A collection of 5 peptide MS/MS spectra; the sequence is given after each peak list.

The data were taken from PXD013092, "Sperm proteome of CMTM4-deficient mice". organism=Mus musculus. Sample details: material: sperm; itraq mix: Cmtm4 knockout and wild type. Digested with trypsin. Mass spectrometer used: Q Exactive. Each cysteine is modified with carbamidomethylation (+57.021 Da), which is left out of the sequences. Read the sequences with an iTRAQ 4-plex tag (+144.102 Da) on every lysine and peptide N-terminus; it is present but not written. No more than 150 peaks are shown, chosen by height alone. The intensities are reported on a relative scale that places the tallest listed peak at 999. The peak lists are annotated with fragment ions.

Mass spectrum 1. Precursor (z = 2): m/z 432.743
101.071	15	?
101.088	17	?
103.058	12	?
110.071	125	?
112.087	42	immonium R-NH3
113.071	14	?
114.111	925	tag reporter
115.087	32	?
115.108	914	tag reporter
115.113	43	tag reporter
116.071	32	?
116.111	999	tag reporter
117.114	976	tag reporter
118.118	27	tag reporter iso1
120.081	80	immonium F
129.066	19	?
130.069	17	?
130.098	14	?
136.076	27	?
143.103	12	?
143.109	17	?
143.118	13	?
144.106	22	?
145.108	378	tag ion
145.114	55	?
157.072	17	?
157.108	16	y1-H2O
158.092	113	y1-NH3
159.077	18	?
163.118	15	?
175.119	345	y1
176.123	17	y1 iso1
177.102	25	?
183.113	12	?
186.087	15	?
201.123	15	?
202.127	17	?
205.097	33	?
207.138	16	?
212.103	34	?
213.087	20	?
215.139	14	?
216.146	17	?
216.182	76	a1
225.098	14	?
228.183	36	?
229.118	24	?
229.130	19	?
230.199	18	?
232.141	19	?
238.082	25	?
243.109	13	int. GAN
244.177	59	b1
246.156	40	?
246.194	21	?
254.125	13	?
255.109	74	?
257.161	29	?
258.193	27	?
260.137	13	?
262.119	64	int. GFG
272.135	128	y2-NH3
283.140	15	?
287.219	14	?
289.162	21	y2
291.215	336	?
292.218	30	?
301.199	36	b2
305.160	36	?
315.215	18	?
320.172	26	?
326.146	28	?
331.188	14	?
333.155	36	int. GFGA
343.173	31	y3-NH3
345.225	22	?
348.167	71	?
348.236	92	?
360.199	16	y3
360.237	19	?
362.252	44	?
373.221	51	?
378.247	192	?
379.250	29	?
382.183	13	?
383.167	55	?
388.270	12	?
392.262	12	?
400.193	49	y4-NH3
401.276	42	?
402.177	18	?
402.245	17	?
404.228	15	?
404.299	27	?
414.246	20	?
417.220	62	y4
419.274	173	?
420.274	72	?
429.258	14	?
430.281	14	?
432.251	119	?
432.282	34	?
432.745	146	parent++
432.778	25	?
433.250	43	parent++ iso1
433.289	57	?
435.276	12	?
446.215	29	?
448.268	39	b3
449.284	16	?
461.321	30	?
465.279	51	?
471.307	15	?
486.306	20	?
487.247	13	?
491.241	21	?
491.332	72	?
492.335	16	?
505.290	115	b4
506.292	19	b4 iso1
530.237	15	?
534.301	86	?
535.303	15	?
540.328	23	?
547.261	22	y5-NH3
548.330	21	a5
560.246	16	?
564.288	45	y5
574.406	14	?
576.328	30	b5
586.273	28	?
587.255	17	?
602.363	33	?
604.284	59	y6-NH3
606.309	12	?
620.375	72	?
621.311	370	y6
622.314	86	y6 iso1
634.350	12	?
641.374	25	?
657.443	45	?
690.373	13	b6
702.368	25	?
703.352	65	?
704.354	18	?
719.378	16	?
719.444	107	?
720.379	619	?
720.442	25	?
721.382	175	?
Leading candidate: VGFGANR
Assignment confidence: 99%
Could also be: none
Chemical formula: C35[13C]3H61N12[15N]O10
Share of listed intensity explained: 58%
Protein match: Protein GOLM2 (Golm2, Q6P2L7)

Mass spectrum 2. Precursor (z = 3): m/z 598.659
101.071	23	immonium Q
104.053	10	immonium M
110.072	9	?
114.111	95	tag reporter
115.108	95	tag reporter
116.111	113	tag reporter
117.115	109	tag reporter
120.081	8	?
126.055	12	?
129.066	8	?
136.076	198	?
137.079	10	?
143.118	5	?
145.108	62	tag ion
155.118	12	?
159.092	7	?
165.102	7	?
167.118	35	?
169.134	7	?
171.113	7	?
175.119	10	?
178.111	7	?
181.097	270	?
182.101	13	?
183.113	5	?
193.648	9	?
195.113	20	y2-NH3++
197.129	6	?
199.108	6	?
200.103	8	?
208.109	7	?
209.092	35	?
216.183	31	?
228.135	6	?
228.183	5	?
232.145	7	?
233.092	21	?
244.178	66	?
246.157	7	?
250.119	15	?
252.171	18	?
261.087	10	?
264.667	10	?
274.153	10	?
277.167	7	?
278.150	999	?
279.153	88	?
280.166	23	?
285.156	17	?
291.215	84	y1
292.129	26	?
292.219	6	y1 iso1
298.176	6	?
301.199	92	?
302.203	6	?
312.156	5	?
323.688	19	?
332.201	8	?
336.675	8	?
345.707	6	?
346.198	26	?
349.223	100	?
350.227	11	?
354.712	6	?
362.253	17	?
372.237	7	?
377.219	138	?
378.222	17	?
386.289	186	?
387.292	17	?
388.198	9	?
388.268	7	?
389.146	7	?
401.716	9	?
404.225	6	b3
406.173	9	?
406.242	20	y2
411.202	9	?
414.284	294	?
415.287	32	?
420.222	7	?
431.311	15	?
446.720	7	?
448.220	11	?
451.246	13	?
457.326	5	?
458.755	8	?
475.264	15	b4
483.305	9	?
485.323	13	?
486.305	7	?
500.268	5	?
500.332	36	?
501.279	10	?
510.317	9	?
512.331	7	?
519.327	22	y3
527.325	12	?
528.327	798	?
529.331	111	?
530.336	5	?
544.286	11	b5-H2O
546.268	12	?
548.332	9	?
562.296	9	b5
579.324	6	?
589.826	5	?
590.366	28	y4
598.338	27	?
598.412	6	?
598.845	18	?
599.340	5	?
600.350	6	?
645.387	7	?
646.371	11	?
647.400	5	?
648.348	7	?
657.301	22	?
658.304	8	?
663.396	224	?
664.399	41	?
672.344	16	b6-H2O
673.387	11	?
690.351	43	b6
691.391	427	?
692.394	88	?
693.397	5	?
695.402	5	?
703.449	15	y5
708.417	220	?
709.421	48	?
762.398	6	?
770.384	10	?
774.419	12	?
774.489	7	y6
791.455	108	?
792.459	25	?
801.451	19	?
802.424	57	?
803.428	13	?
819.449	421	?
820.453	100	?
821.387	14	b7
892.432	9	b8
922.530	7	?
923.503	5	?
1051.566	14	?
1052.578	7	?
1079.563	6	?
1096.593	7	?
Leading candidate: GTTASQMAQALALDK
Assignment confidence: 90%
Could also be: none
Chemical formula: C70[13C]6H132N20[15N]2O25S
Share of listed intensity explained: 12%

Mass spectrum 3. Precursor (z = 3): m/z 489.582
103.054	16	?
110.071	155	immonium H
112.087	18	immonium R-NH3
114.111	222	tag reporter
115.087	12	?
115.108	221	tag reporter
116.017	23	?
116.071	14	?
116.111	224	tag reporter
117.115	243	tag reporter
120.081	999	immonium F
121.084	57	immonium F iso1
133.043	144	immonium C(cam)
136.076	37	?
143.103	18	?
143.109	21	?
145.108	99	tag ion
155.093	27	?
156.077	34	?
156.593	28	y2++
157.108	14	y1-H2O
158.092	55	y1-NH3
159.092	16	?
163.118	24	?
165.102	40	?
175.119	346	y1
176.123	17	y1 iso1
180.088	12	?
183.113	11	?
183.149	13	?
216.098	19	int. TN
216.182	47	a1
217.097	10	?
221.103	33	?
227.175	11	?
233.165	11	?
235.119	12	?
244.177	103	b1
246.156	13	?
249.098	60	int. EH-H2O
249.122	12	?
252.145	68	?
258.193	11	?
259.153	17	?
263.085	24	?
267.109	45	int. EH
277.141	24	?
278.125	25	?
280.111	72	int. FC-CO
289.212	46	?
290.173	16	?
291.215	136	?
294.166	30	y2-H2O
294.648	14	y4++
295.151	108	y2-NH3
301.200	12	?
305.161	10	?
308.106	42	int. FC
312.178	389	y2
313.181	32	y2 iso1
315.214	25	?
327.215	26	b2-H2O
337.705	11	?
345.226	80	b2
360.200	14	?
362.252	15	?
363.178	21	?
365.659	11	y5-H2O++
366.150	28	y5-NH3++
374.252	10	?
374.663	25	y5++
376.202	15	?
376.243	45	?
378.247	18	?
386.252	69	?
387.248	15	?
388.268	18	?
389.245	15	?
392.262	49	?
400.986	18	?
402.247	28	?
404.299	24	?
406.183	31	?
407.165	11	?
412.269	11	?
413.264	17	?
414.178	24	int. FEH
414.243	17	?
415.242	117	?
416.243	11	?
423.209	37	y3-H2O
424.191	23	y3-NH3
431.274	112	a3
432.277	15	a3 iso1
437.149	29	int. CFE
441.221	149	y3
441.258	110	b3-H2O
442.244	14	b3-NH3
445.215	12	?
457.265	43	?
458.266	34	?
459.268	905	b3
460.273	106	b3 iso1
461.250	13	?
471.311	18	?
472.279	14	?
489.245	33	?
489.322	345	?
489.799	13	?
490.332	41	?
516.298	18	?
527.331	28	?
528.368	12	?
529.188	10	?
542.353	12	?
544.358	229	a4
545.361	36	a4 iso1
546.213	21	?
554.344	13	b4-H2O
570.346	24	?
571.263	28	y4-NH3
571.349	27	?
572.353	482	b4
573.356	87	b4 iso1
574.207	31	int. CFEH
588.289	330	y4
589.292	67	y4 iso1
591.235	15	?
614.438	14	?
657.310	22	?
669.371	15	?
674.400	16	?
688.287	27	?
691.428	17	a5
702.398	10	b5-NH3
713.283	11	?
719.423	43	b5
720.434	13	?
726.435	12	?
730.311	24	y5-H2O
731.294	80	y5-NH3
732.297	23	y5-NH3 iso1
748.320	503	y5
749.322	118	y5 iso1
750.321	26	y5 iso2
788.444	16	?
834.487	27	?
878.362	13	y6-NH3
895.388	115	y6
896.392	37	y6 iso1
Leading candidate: VTNLFCFEHR
Assignment confidence: 99%
Could also be: none
Chemical formula: C63[13C]3H99N18[15N]O17S
Share of listed intensity explained: 77%
Protein match: Zinc finger protein-like 1 (Zfpl1, Q9DB43)

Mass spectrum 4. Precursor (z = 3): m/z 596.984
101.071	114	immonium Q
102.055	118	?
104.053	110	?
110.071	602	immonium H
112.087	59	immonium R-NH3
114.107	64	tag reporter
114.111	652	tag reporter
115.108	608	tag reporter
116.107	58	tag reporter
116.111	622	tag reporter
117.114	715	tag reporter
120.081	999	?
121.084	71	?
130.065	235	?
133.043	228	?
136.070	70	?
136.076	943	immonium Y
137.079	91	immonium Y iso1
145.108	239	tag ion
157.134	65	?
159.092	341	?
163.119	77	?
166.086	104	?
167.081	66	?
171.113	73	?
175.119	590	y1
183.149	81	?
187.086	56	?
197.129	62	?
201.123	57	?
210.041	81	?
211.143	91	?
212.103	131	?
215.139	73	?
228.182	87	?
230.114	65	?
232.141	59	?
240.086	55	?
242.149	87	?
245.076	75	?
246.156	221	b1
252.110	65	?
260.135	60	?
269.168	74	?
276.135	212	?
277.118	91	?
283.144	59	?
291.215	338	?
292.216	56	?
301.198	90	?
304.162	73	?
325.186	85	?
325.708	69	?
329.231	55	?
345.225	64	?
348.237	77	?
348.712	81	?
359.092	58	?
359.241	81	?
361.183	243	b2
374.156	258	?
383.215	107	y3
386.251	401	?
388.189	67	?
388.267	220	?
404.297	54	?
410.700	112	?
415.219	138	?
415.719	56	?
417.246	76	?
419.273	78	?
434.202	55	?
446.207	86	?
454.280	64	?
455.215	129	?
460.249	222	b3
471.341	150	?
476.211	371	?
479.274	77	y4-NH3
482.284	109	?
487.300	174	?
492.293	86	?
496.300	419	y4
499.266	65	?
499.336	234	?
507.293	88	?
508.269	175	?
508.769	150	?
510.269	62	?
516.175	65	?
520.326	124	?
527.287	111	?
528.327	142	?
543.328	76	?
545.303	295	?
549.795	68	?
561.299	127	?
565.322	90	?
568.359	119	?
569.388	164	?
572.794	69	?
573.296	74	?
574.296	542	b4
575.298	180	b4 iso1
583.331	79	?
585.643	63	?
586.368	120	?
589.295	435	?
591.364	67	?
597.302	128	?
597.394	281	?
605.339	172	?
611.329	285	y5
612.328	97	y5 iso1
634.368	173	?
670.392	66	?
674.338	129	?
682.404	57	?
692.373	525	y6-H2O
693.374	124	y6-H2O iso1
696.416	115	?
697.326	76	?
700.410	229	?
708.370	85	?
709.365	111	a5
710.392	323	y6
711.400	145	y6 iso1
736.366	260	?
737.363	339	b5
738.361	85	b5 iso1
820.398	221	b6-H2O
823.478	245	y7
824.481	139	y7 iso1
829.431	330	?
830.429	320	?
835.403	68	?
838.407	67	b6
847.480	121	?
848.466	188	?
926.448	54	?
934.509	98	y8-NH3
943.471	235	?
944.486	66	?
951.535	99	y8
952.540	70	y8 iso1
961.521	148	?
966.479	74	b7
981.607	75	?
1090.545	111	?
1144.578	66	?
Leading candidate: TDVNYTQLVDLHAR
Assignment confidence: 99%
Could also be: none
Chemical formula: C75[13C]3H125N22[15N]O25
Share of listed intensity explained: 42%

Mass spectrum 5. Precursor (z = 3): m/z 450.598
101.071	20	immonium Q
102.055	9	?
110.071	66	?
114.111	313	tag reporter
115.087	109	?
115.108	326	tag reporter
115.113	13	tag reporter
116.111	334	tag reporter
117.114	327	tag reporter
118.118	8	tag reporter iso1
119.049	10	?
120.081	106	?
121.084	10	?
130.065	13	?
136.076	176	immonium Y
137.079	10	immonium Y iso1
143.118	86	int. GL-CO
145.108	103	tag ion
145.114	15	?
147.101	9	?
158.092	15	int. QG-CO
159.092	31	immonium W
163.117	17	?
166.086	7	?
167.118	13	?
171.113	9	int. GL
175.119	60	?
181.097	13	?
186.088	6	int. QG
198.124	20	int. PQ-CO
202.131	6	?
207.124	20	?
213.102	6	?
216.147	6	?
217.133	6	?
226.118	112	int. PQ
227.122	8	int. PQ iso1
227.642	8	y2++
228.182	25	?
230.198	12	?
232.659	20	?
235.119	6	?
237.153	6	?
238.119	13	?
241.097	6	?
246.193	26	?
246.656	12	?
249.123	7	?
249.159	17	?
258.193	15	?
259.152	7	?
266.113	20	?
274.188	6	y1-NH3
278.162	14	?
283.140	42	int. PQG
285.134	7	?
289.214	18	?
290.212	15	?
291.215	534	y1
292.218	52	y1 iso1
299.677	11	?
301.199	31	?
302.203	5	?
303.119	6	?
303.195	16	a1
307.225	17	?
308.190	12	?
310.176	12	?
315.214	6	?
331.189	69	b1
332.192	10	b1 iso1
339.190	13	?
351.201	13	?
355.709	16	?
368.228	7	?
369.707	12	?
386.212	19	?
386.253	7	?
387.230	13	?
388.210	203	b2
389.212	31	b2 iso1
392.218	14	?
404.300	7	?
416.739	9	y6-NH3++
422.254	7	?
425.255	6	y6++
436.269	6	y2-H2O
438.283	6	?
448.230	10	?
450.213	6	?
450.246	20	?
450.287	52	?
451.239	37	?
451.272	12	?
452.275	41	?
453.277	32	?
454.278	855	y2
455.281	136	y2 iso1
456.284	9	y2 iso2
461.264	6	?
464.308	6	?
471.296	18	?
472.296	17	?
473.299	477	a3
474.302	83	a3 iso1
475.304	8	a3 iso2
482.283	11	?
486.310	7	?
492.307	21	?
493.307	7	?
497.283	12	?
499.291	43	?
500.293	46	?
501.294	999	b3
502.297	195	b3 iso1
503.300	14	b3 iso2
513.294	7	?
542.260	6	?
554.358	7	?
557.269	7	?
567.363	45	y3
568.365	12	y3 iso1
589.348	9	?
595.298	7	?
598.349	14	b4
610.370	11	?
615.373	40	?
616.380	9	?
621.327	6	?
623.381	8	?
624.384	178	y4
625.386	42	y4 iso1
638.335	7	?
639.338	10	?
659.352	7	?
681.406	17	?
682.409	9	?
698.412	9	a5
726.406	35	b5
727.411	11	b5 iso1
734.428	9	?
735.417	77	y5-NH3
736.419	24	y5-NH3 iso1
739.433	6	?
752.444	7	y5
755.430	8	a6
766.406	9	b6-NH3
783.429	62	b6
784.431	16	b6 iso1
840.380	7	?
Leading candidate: WGLPQGIYK
Assignment confidence: 99%
Could also be: none
Chemical formula: C60[13C]6H100N14[15N]2O14
Share of listed intensity explained: 80%
Protein match: Spermatogenesis associated 31 subfamily D, member 1D (Spata31d1d, E9Q5W2)